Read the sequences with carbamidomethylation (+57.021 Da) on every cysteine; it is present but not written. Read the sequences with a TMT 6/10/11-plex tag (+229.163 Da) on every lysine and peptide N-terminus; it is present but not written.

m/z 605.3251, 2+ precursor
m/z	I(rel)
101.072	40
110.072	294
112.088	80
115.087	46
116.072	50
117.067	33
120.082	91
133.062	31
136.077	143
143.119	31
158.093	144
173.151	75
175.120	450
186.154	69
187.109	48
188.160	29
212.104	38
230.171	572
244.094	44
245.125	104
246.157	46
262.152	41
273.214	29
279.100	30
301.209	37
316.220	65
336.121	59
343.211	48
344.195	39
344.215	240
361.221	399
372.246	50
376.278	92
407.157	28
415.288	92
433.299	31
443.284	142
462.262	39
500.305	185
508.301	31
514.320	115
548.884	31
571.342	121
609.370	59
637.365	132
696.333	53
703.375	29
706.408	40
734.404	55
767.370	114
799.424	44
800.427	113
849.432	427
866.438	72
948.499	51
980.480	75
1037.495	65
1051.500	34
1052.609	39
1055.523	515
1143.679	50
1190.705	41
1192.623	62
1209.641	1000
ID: NVAGYDVSR
Confidence in the match: 99%
Lower-ranked matches: none
Elemental formula: C49[13C]4H85N14[15N]O17
Mass error: +0.3 ppm
Backbone bonds with an ion: 8 of 8
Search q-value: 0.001
Neutral mass: 1208.636 Da
Residues whose order the peaks leave open: none
Fragment assignments:
ion	m/z
precursor	1209.64
cleaved tag	230.17
y1	175.12
b6	849.43
y3	361.22
b1	344.22
y1-NH3	158.09
Imm-Y	136.08
b2	443.28
b4	571.34
b3	514.32
y7	767.37
y2-NH3	245.13
a2	415.29
Imm-R-NH3	112.09
y8	866.44
a1	316.22
internal GYD	336.12
b5	734.40
y6	696.33
b7	948.50
y3-H2O	343.21
y2	262.15
a5	706.41
y3-NH3	344.20
internal AGYD	407.16

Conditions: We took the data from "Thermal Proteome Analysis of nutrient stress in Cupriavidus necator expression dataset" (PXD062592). The specimen is from Cupriavidus necator H16. The sample: strain: H16; material: cells. The protein sample was treated with trypsin for digestion. These spectra were measured on Q Exactive. Note that fragments of known charge are reported as if singly charged.